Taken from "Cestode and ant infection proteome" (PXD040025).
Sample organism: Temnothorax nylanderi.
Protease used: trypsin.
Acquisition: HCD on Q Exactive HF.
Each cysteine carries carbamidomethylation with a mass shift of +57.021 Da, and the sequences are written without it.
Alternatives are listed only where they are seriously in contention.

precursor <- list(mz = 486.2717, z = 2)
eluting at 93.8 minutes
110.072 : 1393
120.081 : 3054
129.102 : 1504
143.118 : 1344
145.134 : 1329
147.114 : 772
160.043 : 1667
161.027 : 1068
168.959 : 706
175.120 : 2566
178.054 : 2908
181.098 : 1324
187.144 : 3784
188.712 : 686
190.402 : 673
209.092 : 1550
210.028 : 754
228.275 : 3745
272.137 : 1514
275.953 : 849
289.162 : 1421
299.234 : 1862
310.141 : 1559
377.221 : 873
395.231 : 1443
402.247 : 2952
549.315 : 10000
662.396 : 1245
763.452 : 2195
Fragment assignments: y1 +R (175.120), y2 +N (289.162), y3 +L (402.247), y4 +F (549.315), y5 +I (662.396), y6 +T (763.452), b2 +[Gln->pyro-Glu]-QP (209.092), b3 +T (310.141), y2-NH3 (272.137), a2 (181.098), immonium F (120.081)
Matches:
1) [Gln->pyro-Glu]-QPTIFLNR (prob. 0.99)
PTMs: cyclisation to pyroglutamate on the N-terminus; Molecular formula: C45H70N12O12; Calculated mass: 970.5236 Da; Precursor mass error: +5.4 ppm; Cleavages seen: 6 of 7; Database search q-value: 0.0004; Protein: Small ribosomal subunit protein uS17 (LOC112456304, A0A6J1PX62); Residues: 12-19; Measured neutral mass: 970.529 Da